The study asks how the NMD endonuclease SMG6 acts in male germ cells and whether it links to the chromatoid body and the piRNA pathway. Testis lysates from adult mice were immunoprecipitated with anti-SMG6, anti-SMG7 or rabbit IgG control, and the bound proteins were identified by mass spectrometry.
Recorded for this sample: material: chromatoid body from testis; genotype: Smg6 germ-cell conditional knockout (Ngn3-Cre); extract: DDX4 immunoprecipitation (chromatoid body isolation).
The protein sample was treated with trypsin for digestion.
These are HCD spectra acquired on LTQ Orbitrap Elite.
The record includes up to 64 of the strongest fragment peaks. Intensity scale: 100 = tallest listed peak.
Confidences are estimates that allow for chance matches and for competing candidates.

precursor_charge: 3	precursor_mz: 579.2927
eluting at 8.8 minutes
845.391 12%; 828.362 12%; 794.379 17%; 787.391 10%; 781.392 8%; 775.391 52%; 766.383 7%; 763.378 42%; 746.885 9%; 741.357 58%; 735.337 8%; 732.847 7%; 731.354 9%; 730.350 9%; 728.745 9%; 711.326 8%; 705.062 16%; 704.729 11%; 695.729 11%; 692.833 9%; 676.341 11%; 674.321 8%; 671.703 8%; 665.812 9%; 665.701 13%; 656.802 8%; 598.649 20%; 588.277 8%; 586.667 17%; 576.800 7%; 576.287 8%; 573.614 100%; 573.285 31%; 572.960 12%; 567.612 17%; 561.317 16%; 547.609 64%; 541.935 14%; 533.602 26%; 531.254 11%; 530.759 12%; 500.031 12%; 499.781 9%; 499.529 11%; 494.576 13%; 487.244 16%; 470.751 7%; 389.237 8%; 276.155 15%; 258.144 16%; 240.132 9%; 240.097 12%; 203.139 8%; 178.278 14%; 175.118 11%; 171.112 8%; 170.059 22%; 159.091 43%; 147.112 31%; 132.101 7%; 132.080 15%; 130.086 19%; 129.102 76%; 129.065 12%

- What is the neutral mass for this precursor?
  1734.856 Da. Working: subtract the proton mass 1.00728 from the m/z, then multiply by 3.

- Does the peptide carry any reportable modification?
  No modifications to list.

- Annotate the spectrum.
  129.10 is y1-H2O; 130.09 is y1-NH3; 147.11 is y1; 159.09 is immonium W; 258.14 is y2-H2O; 276.16 is y2; 389.24 is y3; 487.24 is b4; 530.76 is b10²⁺; 561.32 is y5; 573.29 is prec-H2O³⁺; 573.61 is prec-NH3³⁺; 576.80 is y11²⁺; 588.28 is b11²⁺; 665.81 is b13-NH3²⁺; 674.32 is b13²⁺; 676.34 is y6; 746.89 is y14²⁺; 763.38 is y7; 766.38 is y15-H2O²⁺; 775.39 is y15²⁺; 828.36 is b8-NH3; 845.39 is b8

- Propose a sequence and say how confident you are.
  1. WGSRPSSSKSDTALEK [high, 99%]

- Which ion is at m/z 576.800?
  The ion y11²⁺ accounts for m/z 576.800: the last 11 residues (SSSKSDTALEK), charge 2+.

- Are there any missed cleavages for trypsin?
  Uncut after K9; total 1.

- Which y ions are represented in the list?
  y1, y2, y3, y5, y6, y7, y11, y14 and y15.